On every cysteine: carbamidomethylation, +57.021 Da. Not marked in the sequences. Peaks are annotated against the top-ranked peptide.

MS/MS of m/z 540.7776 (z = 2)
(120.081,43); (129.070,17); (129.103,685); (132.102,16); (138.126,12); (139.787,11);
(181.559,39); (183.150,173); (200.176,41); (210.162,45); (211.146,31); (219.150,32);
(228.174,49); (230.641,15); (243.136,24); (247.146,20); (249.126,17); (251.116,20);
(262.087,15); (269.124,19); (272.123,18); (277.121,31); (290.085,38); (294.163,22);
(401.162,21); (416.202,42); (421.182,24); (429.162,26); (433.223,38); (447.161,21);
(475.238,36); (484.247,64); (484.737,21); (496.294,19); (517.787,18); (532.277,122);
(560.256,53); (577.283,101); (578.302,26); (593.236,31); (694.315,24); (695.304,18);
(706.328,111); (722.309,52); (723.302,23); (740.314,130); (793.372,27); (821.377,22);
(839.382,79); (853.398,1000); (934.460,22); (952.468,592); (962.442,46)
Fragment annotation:
| m/z | ion |
|---|---|
| 853.398 | y6+ |
| 952.468 | y7+ |
| 532.277 | precursor-NH3++ |
| 706.328 | y5+ |
| 577.283 | y4+ |
| 560.256 | y4-NH3+ |
| 228.174 | b2+ |
| 210.162 | b2-H2O+ |
| 120.081 | Imm-F |
| 200.176 | a2+ |
| 290.085 | int CE |
| 433.223 | int FER |
| 475.238 | b7++ |
| 211.146 | b2-NH3+ |
| 277.121 | int FE |
| 421.182 | y3+ |
| 243.136 | y2-H2O+ |
| 934.460 | y7-H2O+ |
| 247.146 | int VF |
| 249.126 | int FE-CO |
| 132.102 | y1+ |
| 262.087 | int CE-CO |
Best match: KVFERCEL
Match probability: 99%
Alternatives: n/a
Formula: C47H77N13O14S | Monoisotopic mass: 1079.5434 Da | Precursor mass error: -2.5 ppm | Bonds covered: 6 of 7 | Source protein: Lysozyme C (LYZ, P61626) | Position in protein: 19-26 | Protein's organism: Homo sapiens | Precursor neutral mass: 1079.541 Da

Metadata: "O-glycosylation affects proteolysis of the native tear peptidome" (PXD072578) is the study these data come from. The sample was taken from Homo sapiens. Conditions of this sample: material: tear fluid; extract: endogenous peptides (10 kDa filtrate). The peptides went into the measurement without being digested by a protease. For these measurements the instrument was Orbitrap Eclipse and fragmentation was done by HCD.